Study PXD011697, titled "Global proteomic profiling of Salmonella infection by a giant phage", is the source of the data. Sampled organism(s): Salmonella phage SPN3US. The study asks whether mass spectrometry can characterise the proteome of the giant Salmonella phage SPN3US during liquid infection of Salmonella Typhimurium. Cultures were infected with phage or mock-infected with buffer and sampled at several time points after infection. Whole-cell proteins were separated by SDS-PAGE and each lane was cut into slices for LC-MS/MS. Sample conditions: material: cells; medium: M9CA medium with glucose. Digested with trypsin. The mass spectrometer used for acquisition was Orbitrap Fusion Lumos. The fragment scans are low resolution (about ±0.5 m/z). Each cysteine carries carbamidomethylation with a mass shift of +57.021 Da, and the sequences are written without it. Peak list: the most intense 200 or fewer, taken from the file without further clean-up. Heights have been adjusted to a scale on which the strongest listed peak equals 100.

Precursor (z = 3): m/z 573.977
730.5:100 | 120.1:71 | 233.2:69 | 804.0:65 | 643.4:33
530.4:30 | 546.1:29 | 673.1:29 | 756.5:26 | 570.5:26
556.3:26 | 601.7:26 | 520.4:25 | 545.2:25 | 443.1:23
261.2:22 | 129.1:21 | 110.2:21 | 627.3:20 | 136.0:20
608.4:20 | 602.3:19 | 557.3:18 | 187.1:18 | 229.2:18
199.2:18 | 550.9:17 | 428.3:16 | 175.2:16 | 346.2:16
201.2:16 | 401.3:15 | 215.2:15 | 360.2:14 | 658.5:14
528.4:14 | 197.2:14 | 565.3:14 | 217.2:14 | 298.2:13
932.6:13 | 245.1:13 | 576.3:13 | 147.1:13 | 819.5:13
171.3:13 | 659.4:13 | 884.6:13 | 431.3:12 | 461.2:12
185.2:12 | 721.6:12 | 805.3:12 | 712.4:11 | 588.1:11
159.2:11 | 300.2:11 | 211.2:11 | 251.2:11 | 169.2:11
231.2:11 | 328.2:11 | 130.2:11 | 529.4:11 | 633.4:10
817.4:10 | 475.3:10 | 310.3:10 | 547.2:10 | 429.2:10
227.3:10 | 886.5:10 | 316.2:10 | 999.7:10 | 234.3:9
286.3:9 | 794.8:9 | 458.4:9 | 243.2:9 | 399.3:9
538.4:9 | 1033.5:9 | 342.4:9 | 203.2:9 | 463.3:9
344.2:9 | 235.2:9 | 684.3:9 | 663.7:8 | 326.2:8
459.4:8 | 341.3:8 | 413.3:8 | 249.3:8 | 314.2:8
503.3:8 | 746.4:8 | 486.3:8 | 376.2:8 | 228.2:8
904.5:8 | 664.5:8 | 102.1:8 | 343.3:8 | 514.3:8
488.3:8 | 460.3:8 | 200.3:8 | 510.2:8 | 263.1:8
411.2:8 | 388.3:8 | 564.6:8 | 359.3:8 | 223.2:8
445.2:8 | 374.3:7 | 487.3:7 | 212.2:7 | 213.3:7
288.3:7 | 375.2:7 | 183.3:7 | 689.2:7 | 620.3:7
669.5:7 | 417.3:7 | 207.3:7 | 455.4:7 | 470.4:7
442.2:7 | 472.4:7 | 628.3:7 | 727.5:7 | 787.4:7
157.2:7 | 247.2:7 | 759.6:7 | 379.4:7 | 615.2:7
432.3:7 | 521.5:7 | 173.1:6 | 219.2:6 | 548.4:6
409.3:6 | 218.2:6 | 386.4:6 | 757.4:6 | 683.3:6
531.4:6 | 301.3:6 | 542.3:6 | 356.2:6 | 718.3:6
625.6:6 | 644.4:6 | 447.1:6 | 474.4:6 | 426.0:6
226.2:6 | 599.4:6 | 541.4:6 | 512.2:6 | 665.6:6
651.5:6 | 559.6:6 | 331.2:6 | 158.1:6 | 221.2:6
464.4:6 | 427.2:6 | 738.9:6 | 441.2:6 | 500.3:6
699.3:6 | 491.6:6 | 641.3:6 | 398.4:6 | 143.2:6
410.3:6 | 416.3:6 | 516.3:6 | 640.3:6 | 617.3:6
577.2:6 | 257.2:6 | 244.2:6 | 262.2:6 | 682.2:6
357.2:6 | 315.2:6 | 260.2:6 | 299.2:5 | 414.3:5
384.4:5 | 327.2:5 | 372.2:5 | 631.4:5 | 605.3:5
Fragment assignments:
120.1 Imm-F
175.2 y1
233.2 a2
261.2 b2
288.3 y2
376.2 b3
401.3 y3
530.4 y4
531.4 y4 isotope
550.9 y9++
608.4 y10++
620.3 b5
643.4 y5
644.4 y5 isotope
673.1 y11++
730.5 y12++
756.5 y6
757.4 y6 isotope
804.0 y13++
884.6 y7
999.7 y8
Candidate sequences:
1) LFDEDTDKLIEILR: 99%
PTMs: none; Molecular formula: C77H126N18O26; Monoisotopic mass: 1718.9091 Da; Matched intensity: 25%; Backbone bonds with an ion: 13 of 13; Source protein: DUF488 domain-containing protein (SPN3US_0120, G5DEL3); Species: Salmonella phage; Residues whose order the peaks leave open: none